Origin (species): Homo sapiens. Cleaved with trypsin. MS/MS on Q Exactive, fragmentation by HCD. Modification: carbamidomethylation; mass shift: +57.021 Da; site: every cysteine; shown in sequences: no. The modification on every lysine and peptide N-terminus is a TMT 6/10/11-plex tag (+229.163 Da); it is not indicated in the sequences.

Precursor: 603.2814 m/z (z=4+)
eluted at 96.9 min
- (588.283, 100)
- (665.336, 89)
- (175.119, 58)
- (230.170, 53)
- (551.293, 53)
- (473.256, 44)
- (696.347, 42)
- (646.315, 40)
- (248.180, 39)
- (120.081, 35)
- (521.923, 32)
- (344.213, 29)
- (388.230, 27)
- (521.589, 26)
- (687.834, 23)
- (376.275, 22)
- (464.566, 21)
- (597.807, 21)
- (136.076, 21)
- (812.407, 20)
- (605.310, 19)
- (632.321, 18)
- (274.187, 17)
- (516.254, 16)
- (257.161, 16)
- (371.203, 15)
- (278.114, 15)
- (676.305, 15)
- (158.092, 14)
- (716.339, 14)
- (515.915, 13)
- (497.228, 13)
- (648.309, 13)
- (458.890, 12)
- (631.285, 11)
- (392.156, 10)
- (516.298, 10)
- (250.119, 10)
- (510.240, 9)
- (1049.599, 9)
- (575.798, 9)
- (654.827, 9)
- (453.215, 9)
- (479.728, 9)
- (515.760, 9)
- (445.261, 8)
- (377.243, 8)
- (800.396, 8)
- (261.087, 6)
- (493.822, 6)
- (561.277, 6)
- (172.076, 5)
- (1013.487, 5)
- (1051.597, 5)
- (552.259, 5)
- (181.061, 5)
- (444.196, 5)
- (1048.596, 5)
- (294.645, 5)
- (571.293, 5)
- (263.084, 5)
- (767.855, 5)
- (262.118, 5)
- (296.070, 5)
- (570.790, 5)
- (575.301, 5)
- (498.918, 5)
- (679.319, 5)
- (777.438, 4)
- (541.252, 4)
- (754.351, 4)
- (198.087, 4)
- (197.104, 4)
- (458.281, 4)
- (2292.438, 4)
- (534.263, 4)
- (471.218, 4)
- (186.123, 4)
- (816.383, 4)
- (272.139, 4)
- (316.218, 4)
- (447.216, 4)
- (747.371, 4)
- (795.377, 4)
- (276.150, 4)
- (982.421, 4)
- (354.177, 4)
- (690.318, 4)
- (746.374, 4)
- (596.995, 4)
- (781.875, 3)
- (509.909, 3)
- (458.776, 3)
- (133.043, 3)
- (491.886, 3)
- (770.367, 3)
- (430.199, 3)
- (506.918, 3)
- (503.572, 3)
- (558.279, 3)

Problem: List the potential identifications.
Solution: NEDQTGRFNM[Oxidation]CFNYNVR
Posterior probability: 0.90
Alternatives: none

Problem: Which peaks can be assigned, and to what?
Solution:
120.081: immonium F
133.043: immonium C(cam)
136.076: immonium Y
158.092: y1-NH3
175.119: y1
230.170: tag ion
250.119: int(NY-CO)
257.161: y2-NH3
262.118: int(FN)
274.187: y2
276.150: y4^2+
278.114: int(NY)
316.218: a1
344.213: b1
371.203: y3-NH3
388.230: y3
392.156: int(NYN)
445.261: a2
473.256: b2
515.760: b7^2+
534.263: y4-NH3
551.293: y4
588.283: b3
646.315: b9^2+
648.309: y5-NH3
665.336: y5
716.339: b4
795.377: y6-NH3
812.407: y6
1013.487: b7-NH3

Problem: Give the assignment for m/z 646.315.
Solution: At m/z 646.315 the ion is b9^2+, which denotes the first 9 residues (NEDQTGRFN), charge 2+.

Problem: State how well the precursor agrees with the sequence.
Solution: The theoretical value, m/z 603.2771, yields a relative error of +7.1 ppm.